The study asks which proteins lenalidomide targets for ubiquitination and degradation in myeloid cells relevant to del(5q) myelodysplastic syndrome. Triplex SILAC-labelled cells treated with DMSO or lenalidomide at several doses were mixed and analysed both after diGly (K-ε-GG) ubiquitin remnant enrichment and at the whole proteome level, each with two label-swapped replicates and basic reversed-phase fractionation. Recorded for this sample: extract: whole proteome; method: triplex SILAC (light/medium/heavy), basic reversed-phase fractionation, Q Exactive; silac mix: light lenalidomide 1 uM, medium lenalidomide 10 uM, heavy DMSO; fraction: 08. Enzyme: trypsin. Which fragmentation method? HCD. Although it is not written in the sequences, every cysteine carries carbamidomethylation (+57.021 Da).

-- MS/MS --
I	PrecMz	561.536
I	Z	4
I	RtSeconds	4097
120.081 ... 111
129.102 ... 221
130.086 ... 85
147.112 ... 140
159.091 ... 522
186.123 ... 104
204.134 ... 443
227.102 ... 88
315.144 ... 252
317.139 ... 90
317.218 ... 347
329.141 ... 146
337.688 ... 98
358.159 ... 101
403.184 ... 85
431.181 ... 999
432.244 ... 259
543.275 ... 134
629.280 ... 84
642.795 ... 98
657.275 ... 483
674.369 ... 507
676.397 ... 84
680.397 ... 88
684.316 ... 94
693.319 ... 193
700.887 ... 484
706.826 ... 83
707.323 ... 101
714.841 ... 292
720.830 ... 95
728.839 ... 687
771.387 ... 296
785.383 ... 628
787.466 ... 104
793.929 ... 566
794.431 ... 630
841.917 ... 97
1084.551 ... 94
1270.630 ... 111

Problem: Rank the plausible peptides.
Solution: CRNPEWGLRDTALLEDLGK
ID confidence: firm

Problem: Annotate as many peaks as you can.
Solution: 129.10 y1-H2O | 130.09 y1-NH3 | 147.11 y1 | 159.09 W immonium | 186.12 y2-H2O | 204.13 y2 | 227.10 internal PE | 317.14 b2 | 317.22 y3 | 329.14 b5++ | 337.69 y6++ | 358.16 internal LED | 403.18 a3 | 431.18 b3 | 432.24 y4 | 543.28 y5-H2O | 629.28 a5 | 642.80 b10++ | 657.28 b5 | 674.37 y6 | 684.32 b11-H2O++ | 693.32 b11++ | 700.89 y13++ | 728.84 b12++ | 785.38 b13++ | 793.93 y14++ | 794.43 y14++ isotope | 841.92 b14++